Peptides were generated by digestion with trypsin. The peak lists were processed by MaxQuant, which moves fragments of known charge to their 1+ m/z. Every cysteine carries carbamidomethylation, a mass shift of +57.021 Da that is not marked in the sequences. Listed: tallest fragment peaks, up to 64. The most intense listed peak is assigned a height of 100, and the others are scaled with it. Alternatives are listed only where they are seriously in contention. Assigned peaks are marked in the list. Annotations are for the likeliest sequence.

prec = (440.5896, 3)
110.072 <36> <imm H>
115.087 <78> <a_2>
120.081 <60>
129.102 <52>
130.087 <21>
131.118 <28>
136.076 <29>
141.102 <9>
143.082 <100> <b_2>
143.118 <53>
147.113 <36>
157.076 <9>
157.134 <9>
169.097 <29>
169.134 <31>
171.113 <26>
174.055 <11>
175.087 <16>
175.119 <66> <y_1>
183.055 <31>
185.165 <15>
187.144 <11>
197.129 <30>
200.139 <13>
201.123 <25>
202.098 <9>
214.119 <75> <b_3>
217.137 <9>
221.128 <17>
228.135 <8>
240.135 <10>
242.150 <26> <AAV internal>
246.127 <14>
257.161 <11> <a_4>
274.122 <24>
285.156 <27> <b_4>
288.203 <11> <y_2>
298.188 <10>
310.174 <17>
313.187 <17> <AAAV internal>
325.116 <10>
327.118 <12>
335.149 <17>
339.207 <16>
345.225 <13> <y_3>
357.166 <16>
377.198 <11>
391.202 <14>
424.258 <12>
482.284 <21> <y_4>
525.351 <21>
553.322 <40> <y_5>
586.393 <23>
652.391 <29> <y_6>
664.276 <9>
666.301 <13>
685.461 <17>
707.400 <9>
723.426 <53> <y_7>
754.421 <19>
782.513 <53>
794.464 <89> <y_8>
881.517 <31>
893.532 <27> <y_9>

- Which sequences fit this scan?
  AAAAAAVAAVAHGLR
P(correct): 0.99

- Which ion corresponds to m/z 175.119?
  It is y_1 at m/z 175.119: the last residue (R), charge 1+.